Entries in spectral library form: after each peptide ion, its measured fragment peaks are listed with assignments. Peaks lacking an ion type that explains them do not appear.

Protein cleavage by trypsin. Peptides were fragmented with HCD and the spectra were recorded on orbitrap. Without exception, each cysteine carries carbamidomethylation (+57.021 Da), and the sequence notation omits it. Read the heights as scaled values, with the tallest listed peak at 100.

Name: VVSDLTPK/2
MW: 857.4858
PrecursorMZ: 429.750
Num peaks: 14
129.102 26 y1-H2O
130.086 11 y1-NH3
147.113 24 y1
171.149 100 a2
199.144 28 b2
226.155 8 y2-H2O
244.165 78 y2
316.150 6 SDL internal
345.215 12 y3
458.300 7 y4
573.328 5 y5
642.347 9 y6-H2O
660.355 100 y6
759.424 21 y7
Estimated confidence: 0.99